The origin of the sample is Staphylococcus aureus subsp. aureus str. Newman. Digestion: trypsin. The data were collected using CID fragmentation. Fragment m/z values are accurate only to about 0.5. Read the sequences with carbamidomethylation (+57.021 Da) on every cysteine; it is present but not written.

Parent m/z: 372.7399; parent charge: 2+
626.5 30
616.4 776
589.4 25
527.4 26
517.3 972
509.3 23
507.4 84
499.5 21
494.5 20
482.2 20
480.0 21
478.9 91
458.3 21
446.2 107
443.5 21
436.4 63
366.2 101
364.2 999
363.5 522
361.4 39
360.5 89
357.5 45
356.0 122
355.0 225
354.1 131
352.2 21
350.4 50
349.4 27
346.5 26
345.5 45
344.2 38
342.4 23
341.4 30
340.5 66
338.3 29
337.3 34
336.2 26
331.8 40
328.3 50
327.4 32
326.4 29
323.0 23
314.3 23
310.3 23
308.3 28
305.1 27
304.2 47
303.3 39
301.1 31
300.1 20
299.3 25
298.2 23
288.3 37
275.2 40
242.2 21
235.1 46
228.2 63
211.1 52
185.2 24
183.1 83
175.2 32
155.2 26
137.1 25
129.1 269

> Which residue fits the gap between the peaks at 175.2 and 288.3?
The difference is 113.1, which corresponds to leucine or isoleucine (L/I), residue mass 113.1.

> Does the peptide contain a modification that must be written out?
The answer is no.

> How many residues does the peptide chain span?
Peptide length = 7 residues.

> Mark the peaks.
y(1) = 175.2 | y(2) = 288.3 | y(4) = 446.2 | y(5) = 517.3 | y(6) = 616.4 | b(2) = 228.2 | b(3) = 299.3 | b(2)-NH3 = 211.1 | prec-H2O^2+ = 363.5

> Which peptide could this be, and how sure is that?
KVAGTLR (secure)

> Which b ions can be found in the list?
b2 and b3.

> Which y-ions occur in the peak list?
y1, y2, y4, y5 and y6.

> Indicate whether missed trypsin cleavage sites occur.
The missed-cleavage count is 1, with no cut after K1.

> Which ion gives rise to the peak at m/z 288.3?
That peak, m/z 288.3, is y(2): the last 2 residues (LR), charge 1+.